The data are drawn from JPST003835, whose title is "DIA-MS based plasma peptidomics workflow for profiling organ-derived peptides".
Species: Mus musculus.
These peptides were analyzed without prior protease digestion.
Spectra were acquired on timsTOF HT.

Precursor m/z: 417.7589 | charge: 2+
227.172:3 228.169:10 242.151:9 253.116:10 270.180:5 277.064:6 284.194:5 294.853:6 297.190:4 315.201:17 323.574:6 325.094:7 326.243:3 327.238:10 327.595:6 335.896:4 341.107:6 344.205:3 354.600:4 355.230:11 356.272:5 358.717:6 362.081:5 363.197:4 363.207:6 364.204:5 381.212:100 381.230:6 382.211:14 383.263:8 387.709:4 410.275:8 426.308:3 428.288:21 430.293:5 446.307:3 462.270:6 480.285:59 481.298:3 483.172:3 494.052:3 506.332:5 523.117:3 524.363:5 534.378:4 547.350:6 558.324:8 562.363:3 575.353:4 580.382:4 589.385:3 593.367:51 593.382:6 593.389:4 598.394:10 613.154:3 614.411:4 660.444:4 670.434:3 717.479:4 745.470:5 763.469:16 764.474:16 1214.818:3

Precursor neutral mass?
833.503 Da = 2 × (m/z − 1.00728).

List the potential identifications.
AGLIVKSF
Chance of being right: 85%
Other candidates: AAVLVSKF, 10%
Another sequence also explains some of the peaks.

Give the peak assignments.
381.212 = y3, 480.285 = y4, 593.367 = y5, 428.288 = int(IVKS), 315.201 = int(VKS), 763.469 = y7, 355.230 = b4, 253.116 = y2, 327.238 = a4, 228.169 = int(VK), 242.151 = b3, 383.263 = int(GLIV), 363.207 = y3-H2O, 462.270 = y4-H2O, 745.470 = y7-H2O, 297.190 = y5²⁺, 575.353 = y5-H2O, 326.243 = int(LIV)

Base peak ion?
The m/z 381.212 peak is y3, meaning the last 3 residues (KSF), charge 1+.

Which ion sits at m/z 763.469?
m/z 763.469 corresponds to y7, i.e. the last 7 residues (GLIVKSF), charge 1+.